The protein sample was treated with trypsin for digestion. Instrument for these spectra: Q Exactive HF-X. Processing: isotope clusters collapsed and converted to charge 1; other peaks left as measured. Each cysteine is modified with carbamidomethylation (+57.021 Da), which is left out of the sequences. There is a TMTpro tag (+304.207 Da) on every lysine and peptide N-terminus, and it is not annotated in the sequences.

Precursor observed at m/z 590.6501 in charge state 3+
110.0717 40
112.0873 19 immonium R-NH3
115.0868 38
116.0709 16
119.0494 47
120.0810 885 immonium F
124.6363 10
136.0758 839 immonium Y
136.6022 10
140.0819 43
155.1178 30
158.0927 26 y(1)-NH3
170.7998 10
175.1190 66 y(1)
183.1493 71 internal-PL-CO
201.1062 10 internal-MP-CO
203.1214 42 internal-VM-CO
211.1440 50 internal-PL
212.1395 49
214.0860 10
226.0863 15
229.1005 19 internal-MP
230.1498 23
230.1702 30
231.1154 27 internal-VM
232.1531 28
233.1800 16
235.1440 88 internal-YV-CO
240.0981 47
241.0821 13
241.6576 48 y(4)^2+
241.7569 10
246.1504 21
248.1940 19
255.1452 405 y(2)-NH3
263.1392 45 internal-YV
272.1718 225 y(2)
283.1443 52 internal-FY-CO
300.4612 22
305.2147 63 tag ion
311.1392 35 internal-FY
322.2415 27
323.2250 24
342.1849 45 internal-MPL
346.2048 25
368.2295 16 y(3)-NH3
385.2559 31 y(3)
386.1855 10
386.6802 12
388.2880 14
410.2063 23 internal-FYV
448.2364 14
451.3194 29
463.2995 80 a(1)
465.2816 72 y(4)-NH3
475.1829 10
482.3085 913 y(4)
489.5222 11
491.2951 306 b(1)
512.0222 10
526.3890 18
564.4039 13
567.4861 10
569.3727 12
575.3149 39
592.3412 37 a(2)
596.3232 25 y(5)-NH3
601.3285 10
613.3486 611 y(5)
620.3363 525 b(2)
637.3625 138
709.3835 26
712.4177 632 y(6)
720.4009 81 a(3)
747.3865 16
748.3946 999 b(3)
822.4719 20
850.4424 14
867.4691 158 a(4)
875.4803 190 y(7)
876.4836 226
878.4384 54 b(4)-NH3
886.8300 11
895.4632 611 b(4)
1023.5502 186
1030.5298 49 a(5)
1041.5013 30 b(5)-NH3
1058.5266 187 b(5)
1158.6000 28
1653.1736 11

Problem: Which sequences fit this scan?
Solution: WEQFYVMPLPR, confident

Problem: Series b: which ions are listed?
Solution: b1, b2, b3, b4 and b5.

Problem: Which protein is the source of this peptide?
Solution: Titin (TTN, A0A9F5I8Y1), residues 31326 to 31336.

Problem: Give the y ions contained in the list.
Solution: y1, y2, y3, y4, y5, y6 and y7.

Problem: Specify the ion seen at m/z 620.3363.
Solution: That peak, m/z 620.3363, is b(2): the first 2 residues (WE), charge 1+.